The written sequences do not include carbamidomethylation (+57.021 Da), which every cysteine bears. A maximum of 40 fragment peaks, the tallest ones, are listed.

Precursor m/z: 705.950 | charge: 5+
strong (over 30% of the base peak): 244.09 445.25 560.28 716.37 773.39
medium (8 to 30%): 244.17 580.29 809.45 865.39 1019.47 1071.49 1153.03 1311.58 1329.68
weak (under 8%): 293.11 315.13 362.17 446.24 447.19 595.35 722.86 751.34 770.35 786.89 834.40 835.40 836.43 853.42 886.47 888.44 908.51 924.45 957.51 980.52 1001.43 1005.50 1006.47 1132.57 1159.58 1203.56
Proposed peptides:
1) KCFSIDNPGYEPEVVAVHPGGDTVAIGGVDGNVR (prob. 0.90)
Calculated monoisotopic mass: 3524.6994 Da | Share of listed intensity explained: 53% | From protein: WD repeat-containing protein 1 (WDR1, O75083) | Protein positions: 437-470 | Measured neutral mass: 3524.714 Da
Interpreted peaks: 293.11 -> int. YE, 445.25 -> y4, 447.19 -> int. PGYE, 560.28 -> y5, 716.37 -> y7, 751.34 -> b6, 773.39 -> y8, 836.43 -> y25^3, 865.39 -> b7, 886.47 -> y9, 957.51 -> y10, 1019.47 -> b9, 1311.58 -> b11, 1329.68 -> y14

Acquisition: The sample derives from Homo sapiens. Protein cleavage by trypsin. These are HCD spectra.